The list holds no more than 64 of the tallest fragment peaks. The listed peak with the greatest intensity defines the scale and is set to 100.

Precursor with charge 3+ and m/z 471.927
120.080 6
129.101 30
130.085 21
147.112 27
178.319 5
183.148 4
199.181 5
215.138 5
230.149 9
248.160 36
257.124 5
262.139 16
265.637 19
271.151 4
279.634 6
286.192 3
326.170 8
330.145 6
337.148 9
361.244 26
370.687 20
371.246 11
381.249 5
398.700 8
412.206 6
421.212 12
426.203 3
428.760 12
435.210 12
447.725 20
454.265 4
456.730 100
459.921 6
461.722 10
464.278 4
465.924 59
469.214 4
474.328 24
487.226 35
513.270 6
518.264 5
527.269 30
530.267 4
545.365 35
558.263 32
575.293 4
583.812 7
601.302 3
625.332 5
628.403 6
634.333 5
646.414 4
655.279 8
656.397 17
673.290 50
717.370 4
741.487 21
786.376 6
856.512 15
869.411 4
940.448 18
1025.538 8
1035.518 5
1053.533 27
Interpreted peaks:
- 147.11: y1
- 248.16: y2
- 361.24: y3
- 474.33: y4
- 545.37: y5
- 628.40: y6
- 741.49: y7
- 371.25: y7^2+
- 856.51: y8
- 428.76: y8^2+
- 464.28: y9^2+
- 271.15: b3
- 487.23: b5
- 558.26: b6
- 279.63: b6^2+
- 673.29: b7
- 337.15: b7^2+
- 786.38: b8
- 869.41: b9
- 435.21: b9^2+
- 940.45: b10
- 1053.53: b11
- 527.27: b11^2+
- 583.81: b12^2+
- 634.33: b13^2+
- 129.10: y1-H2O
- 130.09: y1-NH3
- 230.15: y2-H2O
- 469.21: b5-H2O
- 655.28: b7-H2O
- 426.20: b9-H2O^2+
- 461.72: b10-H2O^2+
- 1035.52: b11-H2O
- 518.26: b11-H2O^2+
- 575.29: b12-NH3^2+
- 625.33: b13-H2O^2+
- 530.27: a6
- 1025.54: a11
- 465.92: precursor-H2O^3+
- 215.14: int. IT
- 381.25: int. LT(-h2o)AI
Putative peptide: GGRTDADLT(-h2o)AIITK (fairly high, 90%)
Explained intensity: 69%

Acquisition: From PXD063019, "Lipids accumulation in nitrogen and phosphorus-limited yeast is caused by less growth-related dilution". Species listed for the study: Yarrowia lipolytica and Rhodotorula toruloides. Experimental condition: strain: IFO0880; material: cells; method: label-free data-dependent acquisition, Orbitrap Fusion Lumos. Proteolysis: trypsin. The peptide ions were fragmented by HCD.